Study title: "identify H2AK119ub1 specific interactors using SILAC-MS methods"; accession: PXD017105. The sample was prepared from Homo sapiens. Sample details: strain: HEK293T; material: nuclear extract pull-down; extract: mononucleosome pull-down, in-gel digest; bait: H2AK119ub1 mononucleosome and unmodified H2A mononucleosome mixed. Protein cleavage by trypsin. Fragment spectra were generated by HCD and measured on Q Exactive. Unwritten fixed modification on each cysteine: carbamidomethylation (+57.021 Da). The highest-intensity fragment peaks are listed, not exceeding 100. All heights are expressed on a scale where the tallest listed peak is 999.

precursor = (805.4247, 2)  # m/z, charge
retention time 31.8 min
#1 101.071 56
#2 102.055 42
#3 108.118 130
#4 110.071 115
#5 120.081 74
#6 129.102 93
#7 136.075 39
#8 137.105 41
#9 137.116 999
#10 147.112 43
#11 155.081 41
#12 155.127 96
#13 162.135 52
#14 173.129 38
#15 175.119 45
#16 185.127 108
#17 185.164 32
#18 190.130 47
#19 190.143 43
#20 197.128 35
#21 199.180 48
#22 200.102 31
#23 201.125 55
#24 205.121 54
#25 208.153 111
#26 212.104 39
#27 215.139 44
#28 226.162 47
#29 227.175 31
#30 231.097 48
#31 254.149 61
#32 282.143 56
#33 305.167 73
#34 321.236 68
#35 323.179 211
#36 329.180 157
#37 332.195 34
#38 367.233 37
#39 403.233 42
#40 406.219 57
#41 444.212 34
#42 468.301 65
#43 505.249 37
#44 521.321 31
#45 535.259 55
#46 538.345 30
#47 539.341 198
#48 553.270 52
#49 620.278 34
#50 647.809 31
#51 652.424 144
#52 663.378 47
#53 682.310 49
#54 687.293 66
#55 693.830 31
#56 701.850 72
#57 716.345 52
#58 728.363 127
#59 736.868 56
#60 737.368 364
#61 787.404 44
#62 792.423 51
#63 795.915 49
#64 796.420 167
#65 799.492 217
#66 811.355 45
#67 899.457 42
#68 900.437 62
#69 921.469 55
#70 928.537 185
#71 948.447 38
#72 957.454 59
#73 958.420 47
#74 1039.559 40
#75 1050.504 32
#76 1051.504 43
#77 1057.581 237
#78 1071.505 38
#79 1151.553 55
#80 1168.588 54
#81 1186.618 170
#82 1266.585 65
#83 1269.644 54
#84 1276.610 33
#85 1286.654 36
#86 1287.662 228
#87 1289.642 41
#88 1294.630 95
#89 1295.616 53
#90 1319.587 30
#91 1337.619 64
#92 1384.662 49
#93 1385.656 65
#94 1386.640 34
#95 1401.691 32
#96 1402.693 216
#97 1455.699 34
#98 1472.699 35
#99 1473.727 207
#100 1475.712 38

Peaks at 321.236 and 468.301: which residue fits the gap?
Delta = 147.065; match: phenylalanine (F) (residue mass 147.068).

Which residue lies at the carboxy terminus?
Lysine [K].

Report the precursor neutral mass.
The expression (m/z − 1.00728) × 2 evaluates to 1608.835 Da.

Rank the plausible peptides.
K[Label:13C(6)15N(2)]ADTEEEFLAFR[Label:13C(6)15N(4)]K[Label:13C(6)15N(2)] [confident]

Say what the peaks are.
| m/z | ion |
|---|---|
| 137.116 | y1-H2O+ |
| 737.368 | y12++ |
| 1057.581 | y8+ |
| 1287.662 | y10+ |
| 799.492 | y6+ |
| 1402.693 | y11+ |
| 323.179 | b3+ |
| 1473.727 | y12+ |
| 539.341 | y4+ |
| 928.537 | y7+ |
| 1186.618 | y9+ |
| 796.420 | precursor-H2O++ |
| 652.424 | y5+ |
| 728.363 | b12++ |
| 208.153 | b2+ |
| 185.127 | int. LA |
| 155.127 | y1+ |
| 120.081 | immonium F |
| 305.167 | b3-H2O+ |
| 701.850 | y11++ |
| 321.236 | y2+ |
| 468.301 | y3+ |
| 1385.656 | y11-NH3+ |
| 406.219 | b4-H2O+ |
| 535.259 | b5-H2O+ |
| 1269.644 | y10-H2O+ |
| 553.270 | b5+ |
| 682.310 | b6+ |
| 231.097 | int. TE |
| 958.420 | b8+ |
| 811.355 | b7+ |
| 190.143 | b2-H2O+ |
| 102.055 | immonium E |
| 1039.559 | y8-H2O+ |
| 1071.505 | b9+ |
| 332.195 | int. FLA |